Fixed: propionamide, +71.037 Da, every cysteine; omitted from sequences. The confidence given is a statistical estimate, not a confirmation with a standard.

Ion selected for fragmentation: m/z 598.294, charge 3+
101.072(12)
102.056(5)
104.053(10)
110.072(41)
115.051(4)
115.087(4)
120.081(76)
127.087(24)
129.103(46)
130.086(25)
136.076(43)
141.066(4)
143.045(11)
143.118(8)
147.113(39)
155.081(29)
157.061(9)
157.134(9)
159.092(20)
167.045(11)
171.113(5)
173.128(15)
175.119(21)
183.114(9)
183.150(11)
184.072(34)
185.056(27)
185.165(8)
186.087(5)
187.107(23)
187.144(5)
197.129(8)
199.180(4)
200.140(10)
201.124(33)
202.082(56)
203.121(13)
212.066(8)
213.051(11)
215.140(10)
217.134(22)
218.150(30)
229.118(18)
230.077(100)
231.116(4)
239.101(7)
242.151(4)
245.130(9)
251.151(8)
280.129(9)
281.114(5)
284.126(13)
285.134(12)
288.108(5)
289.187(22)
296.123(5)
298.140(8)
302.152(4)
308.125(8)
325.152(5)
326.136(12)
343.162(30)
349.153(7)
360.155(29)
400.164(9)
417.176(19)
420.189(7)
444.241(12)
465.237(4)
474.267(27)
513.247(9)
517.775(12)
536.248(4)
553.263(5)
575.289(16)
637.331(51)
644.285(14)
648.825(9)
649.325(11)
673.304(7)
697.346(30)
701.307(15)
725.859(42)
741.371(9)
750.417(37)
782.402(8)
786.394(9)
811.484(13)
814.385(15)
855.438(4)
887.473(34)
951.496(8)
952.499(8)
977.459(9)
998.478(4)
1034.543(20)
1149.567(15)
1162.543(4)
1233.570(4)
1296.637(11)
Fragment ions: 147.113 y_1, 218.150 y_2, 289.187 y_3, 474.267 y_5, 637.331 y_6, 750.417 y_7, 887.473 y_8, 444.241 y_8++, 1034.543 y_9, 517.775 y_9++, 1149.567 y_10, 575.289 y_10++, 1296.637 y_11, 648.825 y_11++, 697.346 y_12++, 725.859 y_13++, 782.402 y_14++, 230.077 b_2, 343.162 b_3, 129.103 y_1-H2O, 130.086 y_1-NH3, 200.140 y_2-H2O, 201.124 y_2-NH3, 212.066 b_2-H2O, 213.051 b_2-NH3, 325.152 b_3-H2O, 326.136 b_3-NH3, 202.082 a_2, 127.087 int GP-CO, 143.118 int LG-CO, 155.081 int GP, 171.113 int LG, 186.087 int GQ, 217.134 int PF-CO, 229.118 int DL, 245.130 int PF, 251.151 int HI, 285.134 int FH, 302.152 int GPF, 349.153 int YGQ, 360.155 int PFD, 400.164 int DFH, 417.176 int GPFD, 420.189 int YGQA, 513.247 int DFHI, 644.285 int PFDFH, 101.072 imm(Q), 110.072 imm(H), 120.081 imm(F), 136.076 imm(Y), 649.325 y_11++ M+1
Top hit: NDLGPFDFHIYGQAAK
Reliability: 0.99
Modified residues: none
Molecular formula: C83H117N21O24
Calculated mass: 1791.8580 Da
Matched intensity: 71%
Backbone bonds with an ion: 13 of 15
Residues the ladder does not order: N1-D2, G12-Q13

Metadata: Enzymatic digestion was performed using trypsin. Spectrometer: Q Exactive.